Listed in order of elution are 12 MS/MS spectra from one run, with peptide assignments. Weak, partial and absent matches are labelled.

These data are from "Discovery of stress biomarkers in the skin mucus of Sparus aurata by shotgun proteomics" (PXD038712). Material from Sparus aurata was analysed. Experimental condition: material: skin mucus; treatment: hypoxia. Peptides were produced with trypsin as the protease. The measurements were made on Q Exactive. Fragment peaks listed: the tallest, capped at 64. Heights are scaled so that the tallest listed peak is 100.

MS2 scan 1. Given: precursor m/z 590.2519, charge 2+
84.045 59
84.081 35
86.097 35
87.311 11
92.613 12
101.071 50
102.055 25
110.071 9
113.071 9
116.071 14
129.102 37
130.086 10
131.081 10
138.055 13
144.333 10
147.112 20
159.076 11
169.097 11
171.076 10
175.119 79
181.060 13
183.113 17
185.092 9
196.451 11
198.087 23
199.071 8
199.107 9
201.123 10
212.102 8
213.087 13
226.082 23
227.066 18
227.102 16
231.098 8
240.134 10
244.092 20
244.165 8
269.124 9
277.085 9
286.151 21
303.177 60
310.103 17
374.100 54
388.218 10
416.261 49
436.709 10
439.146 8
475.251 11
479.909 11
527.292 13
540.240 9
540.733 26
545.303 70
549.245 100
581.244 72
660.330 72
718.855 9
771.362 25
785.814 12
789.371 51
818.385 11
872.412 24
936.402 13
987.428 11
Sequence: QDM(+15.99)EDEIQR
Certainty: near certain
Runners-up: -
PTMs: oxidation on M3
Monoisotopic mass: 1178.4874 Da
Interpreted peaks:
84.045 59 E-H2O immonium
84.081 35 ?
86.097 35 L/I immonium
87.311 11 ?
92.613 12 ?
101.071 50 a1
102.055 25 E immonium
110.071 9 ?
113.071 9 ?
116.071 14 ?
129.102 37 ?
130.086 10 ?
131.081 10 ?
138.055 13 ?
144.333 10 ?
147.112 20 ?
159.076 11 ?
169.097 11 ?
171.076 10 ?
175.119 79 y1
181.060 13 ?
183.113 17 ?
185.092 9 ?
196.451 11 ?
198.087 23 ?
199.071 8 ?
199.107 9 ?
201.123 10 ?
212.102 8 ?
213.087 13 ?
226.082 23 b2-H2O
227.066 18 b2-NH3
227.102 16 ?
231.098 8 ?
240.134 10 ?
244.092 20 b2
244.165 8 ?
269.124 9 ?
277.085 9 int. M(+15.99)E
286.151 21 y2-NH3
303.177 60 y2
310.103 17 ?
374.100 54 b3-NH3
388.218 10 ?
416.261 49 y3
436.709 10 ?
439.146 8 ?
475.251 11 ?
479.909 11 ?
527.292 13 y4-H2O
540.240 9 ?
540.733 26 ?
545.303 70 y4
549.245 100 ?
581.244 72 precursor-H2O^2+
660.330 72 y5
718.855 9 ?
771.362 25 y6-H2O
785.814 12 ?
789.371 51 y6
818.385 11 ?
872.412 24 y7-CH4SO
936.402 13 y7
987.428 11 ?

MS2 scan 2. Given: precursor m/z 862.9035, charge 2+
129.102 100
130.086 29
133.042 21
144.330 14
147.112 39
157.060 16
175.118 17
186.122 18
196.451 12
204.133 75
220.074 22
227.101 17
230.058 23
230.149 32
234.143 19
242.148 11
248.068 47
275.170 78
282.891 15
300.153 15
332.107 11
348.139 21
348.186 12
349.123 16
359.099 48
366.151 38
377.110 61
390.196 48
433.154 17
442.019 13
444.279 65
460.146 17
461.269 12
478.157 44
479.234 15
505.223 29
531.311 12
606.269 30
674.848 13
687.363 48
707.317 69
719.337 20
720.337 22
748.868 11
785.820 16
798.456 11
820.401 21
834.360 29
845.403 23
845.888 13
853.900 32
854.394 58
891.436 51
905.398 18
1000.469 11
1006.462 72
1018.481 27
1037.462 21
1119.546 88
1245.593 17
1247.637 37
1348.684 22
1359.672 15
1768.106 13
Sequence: C(+57.02)SETKLDAITTDDAGK
Certainty: near certain
Runners-up: -
PTMs: carbamidomethylation on C1
Monoisotopic mass: 1723.7934 Da
Interpreted peaks:
129.102 100 y1-H2O
130.086 29 y1-NH3
133.042 21 a1
144.330 14 ?
147.112 39 y1
157.060 16 ?
175.118 17 ?
186.122 18 y2-H2O
196.451 12 ?
204.133 75 y2
220.074 22 a2
227.101 17 ?
230.058 23 b2-H2O
230.149 32 int. TK
234.143 19 ?
242.148 11 ?
248.068 47 b2
275.170 78 y3
282.891 15 ?
300.153 15 int. LDA
332.107 11 int. TDD
348.139 21 ?
348.186 12 ?
349.123 16 ?
359.099 48 b3-H2O
366.151 38 ?
377.110 61 b3
390.196 48 y4
433.154 17 int. TTDD
442.019 13 ?
444.279 65 ?
460.146 17 b4-H2O
461.269 12 ?
478.157 44 b4
479.234 15 ?
505.223 29 y5
531.311 12 ?
606.269 30 y6
674.848 13 y13^2+
687.363 48 ?
707.317 69 y7
719.337 20 b6
720.337 22 ?
748.868 11 ?
785.820 16 ?
798.456 11 ?
820.401 21 y8
834.360 29 b7
845.403 23 ?
845.888 13 ?
853.900 32 precursor-H2O^2+
854.394 58 precursor-H2O^2+ iso1
891.436 51 y9
905.398 18 b8
1000.469 11 b9-H2O
1006.462 72 y10
1018.481 27 b9
1037.462 21 ?
1119.546 88 ?
1245.593 17 ?
1247.637 37 y12
1348.684 22 y13
1359.672 15 ?
1768.106 13 ?

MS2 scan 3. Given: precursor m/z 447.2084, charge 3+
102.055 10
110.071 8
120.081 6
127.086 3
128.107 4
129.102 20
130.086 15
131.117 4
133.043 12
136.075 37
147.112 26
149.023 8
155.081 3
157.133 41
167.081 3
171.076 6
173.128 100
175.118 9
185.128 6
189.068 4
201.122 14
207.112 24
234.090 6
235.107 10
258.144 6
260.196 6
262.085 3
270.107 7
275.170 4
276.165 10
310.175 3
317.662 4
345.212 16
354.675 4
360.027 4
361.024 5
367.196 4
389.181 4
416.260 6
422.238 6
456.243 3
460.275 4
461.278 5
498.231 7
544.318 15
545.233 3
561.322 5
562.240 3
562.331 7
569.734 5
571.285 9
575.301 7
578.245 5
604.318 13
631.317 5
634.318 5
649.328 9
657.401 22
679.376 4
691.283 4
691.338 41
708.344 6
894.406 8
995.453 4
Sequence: ALC(+57.02)TGEHGFGYK
Certainty: near certain
Runners-up: -
PTMs: carbamidomethylation on C3
Monoisotopic mass: 1338.6027 Da
Interpreted peaks:
102.055 10 E immonium
110.071 8 H immonium
120.081 6 F immonium
127.086 3 ?
128.107 4 ?
129.102 20 y1-H2O
130.086 15 y1-NH3
131.117 4 ?
133.043 12 C(cam) immonium
136.075 37 Y immonium
147.112 26 y1
149.023 8 ?
155.081 3 ?
157.133 41 a2
167.081 3 ?
171.076 6 ?
173.128 100 ?
175.118 9 ?
185.128 6 b2
189.068 4 ?
201.122 14 ?
207.112 24 ?
234.090 6 ?
235.107 10 ?
258.144 6 ?
260.196 6 ?
262.085 3 ?
270.107 7 ?
275.170 4 ?
276.165 10 ?
310.175 3 y2
317.662 4 ?
345.212 16 ?
354.675 4 y6^2+
360.027 4 ?
361.024 5 ?
367.196 4 y3
389.181 4 ?
416.260 6 ?
422.238 6 ?
456.243 3 ?
460.275 4 ?
461.278 5 ?
498.231 7 y9^2+
544.318 15 ?
545.233 3 ?
561.322 5 ?
562.240 3 ?
562.331 7 ?
569.734 5 y10-NH3^2+
571.285 9 y5
575.301 7 ?
578.245 5 y10^2+
604.318 13 ?
631.317 5 ?
634.318 5 ?
649.328 9 ?
657.401 22 ?
679.376 4 ?
691.283 4 ?
691.338 41 ?
708.344 6 y6
894.406 8 y8
995.453 4 y9

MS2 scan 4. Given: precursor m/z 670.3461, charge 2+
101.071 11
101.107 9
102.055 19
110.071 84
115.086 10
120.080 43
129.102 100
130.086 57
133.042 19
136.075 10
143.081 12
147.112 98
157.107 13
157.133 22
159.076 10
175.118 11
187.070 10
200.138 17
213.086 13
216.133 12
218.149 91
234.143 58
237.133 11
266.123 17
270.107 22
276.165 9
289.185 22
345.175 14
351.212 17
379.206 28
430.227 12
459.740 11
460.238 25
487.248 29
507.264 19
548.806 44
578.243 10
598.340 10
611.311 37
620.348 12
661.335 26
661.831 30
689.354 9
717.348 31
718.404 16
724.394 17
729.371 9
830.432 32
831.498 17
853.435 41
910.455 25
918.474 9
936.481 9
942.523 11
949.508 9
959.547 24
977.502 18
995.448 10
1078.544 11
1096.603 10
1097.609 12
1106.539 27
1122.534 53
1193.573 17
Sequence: RPEIDIEGPDAK
Certainty: near certain
Runners-up: -
PTMs: none
Monoisotopic mass: 1338.6779 Da
Interpreted peaks:
101.071 11 ?
101.107 9 K immonium
102.055 19 E immonium
110.071 84 ?
115.086 10 ?
120.080 43 ?
129.102 100 y1-H2O
130.086 57 y1-NH3
133.042 19 ?
136.075 10 ?
143.081 12 ?
147.112 98 y1
157.107 13 ?
157.133 22 ?
159.076 10 ?
175.118 11 ?
187.070 10 ?
200.138 17 y2-H2O
213.086 13 ?
216.133 12 ?
218.149 91 y2
234.143 58 ?
237.133 11 b2-NH3
266.123 17 ?
270.107 22 int. GPD
276.165 9 ?
289.185 22 ?
345.175 14 ?
351.212 17 ?
379.206 28 ?
430.227 12 y4
459.740 11 ?
460.238 25 ?
487.248 29 y5
507.264 19 ?
548.806 44 ?
578.243 10 ?
598.340 10 ?
611.311 37 b5
620.348 12 ?
661.335 26 precursor-H2O^2+
661.831 30 precursor-NH3^2+
689.354 9 ?
717.348 31 ?
718.404 16 ?
724.394 17 b6
729.371 9 y7
830.432 32 ?
831.498 17 ?
853.435 41 b7
910.455 25 b8
918.474 9 ?
936.481 9 ?
942.523 11 ?
949.508 9 ?
959.547 24 ?
977.502 18 ?
995.448 10 ?
1078.544 11 ?
1096.603 10 ?
1097.609 12 ?
1106.539 27 ?
1122.534 53 b10
1193.573 17 b11
Another precursor seems to contribute: AAVHQLTQSLAAK, 2+, precursor 669.38. Ions: b2 (143.081), y3 (289.185), b4 (379.206), b5 (507.264), b6 (620.348), y7 (718.404), b9 (936.481), y9 (959.547), y10 (1096.603)

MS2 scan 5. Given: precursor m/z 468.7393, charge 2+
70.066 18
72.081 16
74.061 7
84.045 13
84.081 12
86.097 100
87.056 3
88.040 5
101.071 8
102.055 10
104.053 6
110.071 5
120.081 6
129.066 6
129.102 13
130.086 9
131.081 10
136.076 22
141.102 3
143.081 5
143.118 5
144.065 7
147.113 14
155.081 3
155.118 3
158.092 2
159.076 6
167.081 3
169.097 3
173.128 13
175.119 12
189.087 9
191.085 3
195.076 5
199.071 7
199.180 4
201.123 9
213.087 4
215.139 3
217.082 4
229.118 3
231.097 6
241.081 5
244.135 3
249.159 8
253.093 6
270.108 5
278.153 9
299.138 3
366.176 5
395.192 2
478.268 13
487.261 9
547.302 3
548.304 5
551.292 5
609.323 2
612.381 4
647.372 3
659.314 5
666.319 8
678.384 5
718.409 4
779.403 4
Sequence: EESISLMK
Certainty: near certain
Runners-up: -
PTMs: none
Monoisotopic mass: 935.4634 Da
Interpreted peaks:
70.066 18 ?
72.081 16 ?
74.061 7 ?
84.045 13 E-H2O immonium
84.081 12 K-NH3 immonium
86.097 100 L/I immonium
87.056 3 ?
88.040 5 ?
101.071 8 ?
102.055 10 a1
104.053 6 M immonium
110.071 5 ?
120.081 6 ?
129.066 6 ?
129.102 13 y1-H2O
130.086 9 y1-NH3
131.081 10 ?
136.076 22 ?
141.102 3 ?
143.081 5 ?
143.118 5 ?
144.065 7 ?
147.113 14 y1
155.081 3 ?
155.118 3 ?
158.092 2 ?
159.076 6 ?
167.081 3 ?
169.097 3 ?
173.128 13 ?
175.119 12 ?
189.087 9 ?
191.085 3 ?
195.076 5 ?
199.071 7 ?
199.180 4 ?
201.123 9 ?
213.087 4 ?
215.139 3 ?
217.082 4 ?
229.118 3 ?
231.097 6 a2
241.081 5 b2-H2O
244.135 3 ?
249.159 8 ?
253.093 6 ?
270.108 5 ?
278.153 9 y2
299.138 3 ?
366.176 5 ?
395.192 2 ?
478.268 13 y4
487.261 9 ?
547.302 3 ?
548.304 5 ?
551.292 5 ?
609.323 2 ?
612.381 4 ?
647.372 3 ?
659.314 5 ?
666.319 8 ?
678.384 5 y6
718.409 4 ?
779.403 4 ?

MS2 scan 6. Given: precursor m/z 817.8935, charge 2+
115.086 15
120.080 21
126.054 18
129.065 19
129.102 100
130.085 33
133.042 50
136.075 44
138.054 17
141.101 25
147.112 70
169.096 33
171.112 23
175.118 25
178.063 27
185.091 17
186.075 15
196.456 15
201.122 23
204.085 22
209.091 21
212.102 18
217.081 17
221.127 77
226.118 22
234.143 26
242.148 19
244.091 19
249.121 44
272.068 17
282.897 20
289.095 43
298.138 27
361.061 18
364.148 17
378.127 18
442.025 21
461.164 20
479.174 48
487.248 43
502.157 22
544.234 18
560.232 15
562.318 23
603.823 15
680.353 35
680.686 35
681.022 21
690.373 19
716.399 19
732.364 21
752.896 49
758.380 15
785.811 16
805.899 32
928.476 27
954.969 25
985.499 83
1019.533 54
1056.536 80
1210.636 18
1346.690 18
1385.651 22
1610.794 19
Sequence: C(+57.02)QNNVDTLQNTISK
Certainty: very likely
Runners-up: -
PTMs: carbamidomethylation on C1
Monoisotopic mass: 1633.7730 Da
Interpreted peaks:
115.086 15 ?
120.080 21 ?
126.054 18 ?
129.065 19 ?
129.102 100 y1-H2O
130.085 33 y1-NH3
133.042 50 a1
136.075 44 ?
138.054 17 ?
141.101 25 ?
147.112 70 y1
169.096 33 ?
171.112 23 ?
175.118 25 ?
178.063 27 ?
185.091 17 ?
186.075 15 ?
196.456 15 ?
201.122 23 ?
204.085 22 ?
209.091 21 ?
212.102 18 ?
217.081 17 ?
221.127 77 ?
226.118 22 ?
234.143 26 y2
242.148 19 ?
244.091 19 ?
249.121 44 ?
272.068 17 b2-NH3
282.897 20 ?
289.095 43 b2
298.138 27 ?
361.061 18 ?
364.148 17 ?
378.127 18 ?
442.025 21 ?
461.164 20 ?
479.174 48 ?
487.248 43 ?
502.157 22 ?
544.234 18 ?
560.232 15 ?
562.318 23 y5
603.823 15 ?
680.353 35 ?
680.686 35 ?
681.022 21 ?
690.373 19 y6
716.399 19 ?
732.364 21 ?
752.896 49 ?
758.380 15 ?
785.811 16 ?
805.899 32 ?
928.476 27 ?
954.969 25 ?
985.499 83 ?
1019.533 54 y9
1056.536 80 ?
1210.636 18 ?
1346.690 18 y12
1385.651 22 ?
1610.794 19 ?
Another precursor seems to contribute: TFDDVAGPDDRLNAK, 2+, precursor 817.40. Ions: b2 (249.121), b3 (364.148), b4 (479.174), y6 (716.399), y8 (928.476), y9 (985.499), y10 (1056.536), y13 (1385.651)

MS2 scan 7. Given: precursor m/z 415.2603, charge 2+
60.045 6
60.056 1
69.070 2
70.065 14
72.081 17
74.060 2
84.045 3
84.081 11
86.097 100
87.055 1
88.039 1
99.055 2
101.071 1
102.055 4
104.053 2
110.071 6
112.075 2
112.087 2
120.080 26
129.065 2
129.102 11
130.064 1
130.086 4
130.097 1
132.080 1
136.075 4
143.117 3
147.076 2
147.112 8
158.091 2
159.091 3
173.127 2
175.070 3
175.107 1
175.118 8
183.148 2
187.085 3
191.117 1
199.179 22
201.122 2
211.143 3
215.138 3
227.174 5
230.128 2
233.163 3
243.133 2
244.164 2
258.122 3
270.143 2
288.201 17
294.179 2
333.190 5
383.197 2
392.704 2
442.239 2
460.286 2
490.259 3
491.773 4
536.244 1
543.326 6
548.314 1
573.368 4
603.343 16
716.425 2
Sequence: LILSDLR
Certainty: toss-up
Runners-up: LLLSDLR [toss-up]
Interpreted peaks (top candidate):
60.045 6 S immonium
60.056 1 ?
69.070 2 ?
70.065 14 ?
72.081 17 ?
74.060 2 ?
84.045 3 ?
84.081 11 ?
86.097 100 L/I immonium
87.055 1 ?
88.039 1 D immonium
99.055 2 ?
101.071 1 ?
102.055 4 ?
104.053 2 ?
110.071 6 ?
112.075 2 ?
112.087 2 R-NH3 immonium
120.080 26 ?
129.065 2 ?
129.102 11 ?
130.064 1 ?
130.086 4 ?
130.097 1 ?
132.080 1 ?
136.075 4 ?
143.117 3 ?
147.076 2 ?
147.112 8 ?
158.091 2 y1-NH3
159.091 3 ?
173.127 2 int. LS-CO
175.070 3 ?
175.107 1 ?
175.118 8 y1
183.148 2 ?
187.085 3 ?
191.117 1 ?
199.179 22 a2
201.122 2 int. LS
211.143 3 ?
215.138 3 ?
227.174 5 b2
230.128 2 ?
233.163 3 ?
243.133 2 ?
244.164 2 ?
258.122 3 ?
270.143 2 ?
288.201 17 y2
294.179 2 ?
333.190 5 ?
383.197 2 ?
392.704 2 ?
442.239 2 ?
460.286 2 ?
490.259 3 y4
491.773 4 ?
536.244 1 ?
543.326 6 ?
548.314 1 ?
573.368 4 ?
603.343 16 y5
716.425 2 y6

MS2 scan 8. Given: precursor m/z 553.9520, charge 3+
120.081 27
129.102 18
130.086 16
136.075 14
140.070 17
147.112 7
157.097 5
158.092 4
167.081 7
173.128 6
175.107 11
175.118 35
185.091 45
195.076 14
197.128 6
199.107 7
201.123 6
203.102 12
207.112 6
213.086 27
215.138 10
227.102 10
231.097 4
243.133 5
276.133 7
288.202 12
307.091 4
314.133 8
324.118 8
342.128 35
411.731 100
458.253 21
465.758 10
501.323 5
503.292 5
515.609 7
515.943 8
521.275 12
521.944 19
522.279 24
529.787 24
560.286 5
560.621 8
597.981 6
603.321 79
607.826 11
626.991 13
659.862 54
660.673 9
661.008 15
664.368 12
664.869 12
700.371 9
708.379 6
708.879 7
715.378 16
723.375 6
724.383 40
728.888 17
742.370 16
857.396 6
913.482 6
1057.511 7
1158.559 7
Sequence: DPELFQNVSEGLRR
Certainty: near certain
Runners-up: -
PTMs: none
Monoisotopic mass: 1658.8376 Da
Interpreted peaks:
120.081 27 F immonium
129.102 18 ?
130.086 16 ?
136.075 14 ?
140.070 17 ?
147.112 7 ?
157.097 5 ?
158.092 4 y1-NH3
167.081 7 ?
173.128 6 ?
175.107 11 ?
175.118 35 y1
185.091 45 a2
195.076 14 b2-H2O
197.128 6 ?
199.107 7 int. PE-CO
201.123 6 ?
203.102 12 ?
207.112 6 ?
213.086 27 b2
215.138 10 int. EL-CO
227.102 10 int. PE
231.097 4 ?
243.133 5 int. EL
276.133 7 int. FQ
288.202 12 ?
307.091 4 ?
314.133 8 a3
324.118 8 b3-H2O
342.128 35 b3
411.731 100 ?
458.253 21 ?
465.758 10 y8^2+
501.323 5 y4
503.292 5 ?
515.609 7 y13^3+
515.943 8 y13^3+ iso1
521.275 12 y9-NH3^2+
521.944 19 ?
522.279 24 ?
529.787 24 y9^2+
560.286 5 ?
560.621 8 ?
597.981 6 ?
603.321 79 y10^2+
607.826 11 ?
626.991 13 ?
659.862 54 y11^2+
660.673 9 ?
661.008 15 ?
664.368 12 ?
664.869 12 ?
700.371 9 y6-NH3
708.379 6 ?
708.879 7 ?
715.378 16 y12-H2O^2+
723.375 6 ?
724.383 40 y12^2+
728.888 17 ?
742.370 16 ?
857.396 6 ?
913.482 6 y8-NH3
1057.511 7 ?
1158.559 7 ?

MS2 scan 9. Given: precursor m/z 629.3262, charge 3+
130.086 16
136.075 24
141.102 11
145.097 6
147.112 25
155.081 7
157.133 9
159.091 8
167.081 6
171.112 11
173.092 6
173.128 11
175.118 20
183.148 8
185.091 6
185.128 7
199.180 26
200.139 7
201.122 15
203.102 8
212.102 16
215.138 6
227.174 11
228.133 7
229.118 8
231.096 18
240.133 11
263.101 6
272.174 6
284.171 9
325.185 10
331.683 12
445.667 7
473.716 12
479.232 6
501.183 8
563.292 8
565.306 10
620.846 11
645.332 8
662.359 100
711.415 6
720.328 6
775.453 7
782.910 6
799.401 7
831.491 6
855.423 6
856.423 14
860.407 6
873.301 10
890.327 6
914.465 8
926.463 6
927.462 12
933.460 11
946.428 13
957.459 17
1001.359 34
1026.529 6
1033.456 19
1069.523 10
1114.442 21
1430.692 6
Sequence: IGTAIDFVDNETQVVHK
Certainty: very likely
Runners-up: -
PTMs: none
Monoisotopic mass: 1884.9581 Da
Interpreted peaks:
130.086 16 y1-NH3
136.075 24 ?
141.102 11 ?
145.097 6 ?
147.112 25 y1
155.081 7 ?
157.133 9 ?
159.091 8 ?
167.081 6 ?
171.112 11 b2
173.092 6 ?
173.128 11 ?
175.118 20 ?
183.148 8 ?
185.091 6 ?
185.128 7 ?
199.180 26 ?
200.139 7 ?
201.122 15 ?
203.102 8 ?
212.102 16 ?
215.138 6 ?
227.174 11 ?
228.133 7 ?
229.118 8 ?
231.096 18 ?
240.133 11 ?
263.101 6 ?
272.174 6 ?
284.171 9 y2
325.185 10 b4-H2O
331.683 12 ?
445.667 7 ?
473.716 12 ?
479.232 6 ?
501.183 8 ?
563.292 8 ?
565.306 10 ?
620.846 11 ?
645.332 8 ?
662.359 100 ?
711.415 6 y6
720.328 6 ?
775.453 7 ?
782.910 6 ?
799.401 7 y14-NH3^2+
831.491 6 ?
855.423 6 ?
856.423 14 ?
860.407 6 ?
873.301 10 ?
890.327 6 ?
914.465 8 b9-H2O
926.463 6 ?
927.462 12 ?
933.460 11 ?
946.428 13 ?
957.459 17 ?
1001.359 34 ?
1026.529 6 ?
1033.456 19 ?
1069.523 10 y9
1114.442 21 ?
1430.692 6 y12

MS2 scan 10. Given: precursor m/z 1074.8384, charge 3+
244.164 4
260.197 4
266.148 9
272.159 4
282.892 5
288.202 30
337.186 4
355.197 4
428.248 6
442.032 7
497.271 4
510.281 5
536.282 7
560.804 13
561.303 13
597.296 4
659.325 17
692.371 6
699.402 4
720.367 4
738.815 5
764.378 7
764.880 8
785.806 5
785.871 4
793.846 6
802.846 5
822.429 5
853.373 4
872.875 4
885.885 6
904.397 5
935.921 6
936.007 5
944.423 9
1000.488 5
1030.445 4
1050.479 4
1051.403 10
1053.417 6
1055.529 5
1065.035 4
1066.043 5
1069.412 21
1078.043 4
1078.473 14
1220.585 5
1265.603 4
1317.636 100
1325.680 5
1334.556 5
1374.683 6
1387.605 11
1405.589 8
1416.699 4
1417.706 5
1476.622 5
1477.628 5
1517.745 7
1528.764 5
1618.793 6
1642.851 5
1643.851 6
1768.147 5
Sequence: GQEHTGGEEGSPPAAAQTTVPGIENDAFADIR
Certainty: very likely
Runners-up: -
PTMs: none
Monoisotopic mass: 3221.4861 Da
Interpreted peaks:
244.164 4 ?
260.197 4 ?
266.148 9 int. PPA
272.159 4 ?
282.892 5 ?
288.202 30 y2
337.186 4 int. PPAA
355.197 4 int. TVPG
428.248 6 ?
442.032 7 ?
497.271 4 ?
510.281 5 ?
536.282 7 int. PPAAAQ
560.804 13 ?
561.303 13 ?
597.296 4 ?
659.325 17 y12^2+
692.371 6 y6
699.402 4 ?
720.367 4 ?
738.815 5 b16^2+
764.378 7 ?
764.880 8 ?
785.806 5 ?
785.871 4 ?
793.846 6 b17-H2O^2+
802.846 5 b17^2+
822.429 5 ?
853.373 4 b18^2+
872.875 4 ?
885.885 6 ?
904.397 5 ?
935.921 6 ?
936.007 5 ?
944.423 9 b20-H2O^2+
1000.488 5 ?
1030.445 4 ?
1050.479 4 y9
1051.403 10 b11-H2O
1053.417 6 ?
1055.529 5 ?
1065.035 4 ?
1066.043 5 ?
1069.412 21 b11
1078.043 4 ?
1078.473 14 ?
1220.585 5 y11
1265.603 4 ?
1317.636 100 y12
1325.680 5 ?
1334.556 5 b14
1374.683 6 ?
1387.605 11 ?
1405.589 8 b15
1416.699 4 y13
1417.706 5 y13 iso1
1476.622 5 b16
1477.628 5 b16 iso1
1517.745 7 y14
1528.764 5 ?
1618.793 6 y15
1642.851 5 ?
1643.851 6 ?
1768.147 5 ?

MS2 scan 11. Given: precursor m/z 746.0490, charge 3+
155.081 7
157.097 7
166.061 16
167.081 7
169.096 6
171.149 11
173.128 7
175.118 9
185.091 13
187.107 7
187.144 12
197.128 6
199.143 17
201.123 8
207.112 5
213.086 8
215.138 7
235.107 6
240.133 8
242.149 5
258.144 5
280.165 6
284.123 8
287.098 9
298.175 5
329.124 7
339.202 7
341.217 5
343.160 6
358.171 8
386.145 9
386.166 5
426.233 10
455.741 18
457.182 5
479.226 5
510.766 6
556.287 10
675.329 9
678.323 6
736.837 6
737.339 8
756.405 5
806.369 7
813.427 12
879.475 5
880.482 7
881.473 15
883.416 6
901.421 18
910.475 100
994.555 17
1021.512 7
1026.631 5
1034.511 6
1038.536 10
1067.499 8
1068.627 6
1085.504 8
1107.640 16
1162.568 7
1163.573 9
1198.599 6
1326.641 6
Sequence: VKDESPSSAPSLQPGSLFFSR
Certainty: very likely
Runners-up: -
PTMs: none
Monoisotopic mass: 2235.1172 Da
Interpreted peaks:
155.081 7 ?
157.097 7 ?
166.061 16 ?
167.081 7 ?
169.096 6 ?
171.149 11 ?
173.128 7 ?
175.118 9 y1
185.091 13 ?
187.107 7 ?
187.144 12 ?
197.128 6 ?
199.143 17 ?
201.123 8 ?
207.112 5 ?
213.086 8 ?
215.138 7 ?
235.107 6 ?
240.133 8 int. GSL-H2O
242.149 5 ?
258.144 5 int. GSL
280.165 6 int. PSL-H2O
284.123 8 ?
287.098 9 ?
298.175 5 int. PSL
329.124 7 ?
339.202 7 int. LQP
341.217 5 ?
343.160 6 int. PSSA
358.171 8 ?
386.145 9 ?
386.166 5 ?
426.233 10 int. PSLQ
455.741 18 y8^2+
457.182 5 ?
479.226 5 ?
510.766 6 y9-H2O^2+
556.287 10 y4
675.329 9 ?
678.323 6 ?
736.837 6 ?
737.339 8 ?
756.405 5 y6
806.369 7 ?
813.427 12 y7
879.475 5 ?
880.482 7 ?
881.473 15 ?
883.416 6 b9-H2O
901.421 18 b9
910.475 100 y8
994.555 17 ?
1021.512 7 y9-NH3
1026.631 5 ?
1034.511 6 ?
1038.536 10 y9
1067.499 8 b11-H2O
1068.627 6 ?
1085.504 8 b11
1107.640 16 ?
1162.568 7 ?
1163.573 9 ?
1198.599 6 b12
1326.641 6 b13

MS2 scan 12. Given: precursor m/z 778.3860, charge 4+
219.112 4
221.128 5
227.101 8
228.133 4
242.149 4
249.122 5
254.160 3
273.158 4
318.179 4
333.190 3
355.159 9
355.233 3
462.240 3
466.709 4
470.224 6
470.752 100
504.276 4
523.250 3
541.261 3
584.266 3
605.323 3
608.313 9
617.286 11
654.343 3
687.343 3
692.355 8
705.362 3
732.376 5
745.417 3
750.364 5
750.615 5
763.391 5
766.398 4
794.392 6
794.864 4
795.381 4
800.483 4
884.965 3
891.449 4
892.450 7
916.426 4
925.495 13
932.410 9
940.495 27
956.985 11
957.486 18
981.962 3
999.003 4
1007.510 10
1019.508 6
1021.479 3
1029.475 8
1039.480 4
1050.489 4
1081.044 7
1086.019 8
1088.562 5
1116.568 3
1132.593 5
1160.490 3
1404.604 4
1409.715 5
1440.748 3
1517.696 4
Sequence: IPEQSVIMLHAC(+57.02)AHNPTGVDPRPEQWK
Certainty: very likely
Runners-up: -
PTMs: carbamidomethylation on C12
Monoisotopic mass: 3109.5226 Da
Interpreted peaks:
219.112 4 ?
221.128 5 ?
227.101 8 ?
228.133 4 ?
242.149 4 ?
249.122 5 ?
254.160 3 ?
273.158 4 ?
318.179 4 ?
333.190 3 y2
355.159 9 int. PEQ
355.233 3 ?
462.240 3 y7-NH3^2+
466.709 4 ?
470.224 6 int. PTGVD
470.752 100 y7^2+
504.276 4 ?
523.250 3 ?
541.261 3 int. PEQSV
584.266 3 ?
605.323 3 ?
608.313 9 int. PRPEQ
617.286 11 ?
654.343 3 b6
687.343 3 y5
692.355 8 ?
705.362 3 y12^2+
732.376 5 ?
745.417 3 ?
750.364 5 ?
750.615 5 ?
763.391 5 ?
766.398 4 ?
794.392 6 b14^2+
794.864 4 ?
795.381 4 ?
800.483 4 ?
884.965 3 ?
891.449 4 ?
892.450 7 ?
916.426 4 ?
925.495 13 ?
932.410 9 ?
940.495 27 y7
956.985 11 ?
957.486 18 ?
981.962 3 y17^2+
999.003 4 ?
1007.510 10 ?
1019.508 6 b19-H2O^2+
1021.479 3 ?
1029.475 8 ?
1039.480 4 ?
1050.489 4 y18^2+
1081.044 7 ?
1086.019 8 b20^2+
1088.562 5 ?
1116.568 3 ?
1132.593 5 ?
1160.490 3 ?
1404.604 4 ?
1409.715 5 y12
1440.748 3 ?
1517.696 4 ?
Another precursor seems to contribute: VAFTGSTEVGHLIQQASGSSNLK, 3+, precursor 777.74. Ions: b3 (318.179), y6 (605.323), y7 (692.355), y8 (763.391), y9 (891.449), y11 (1132.593), b14 (1440.748)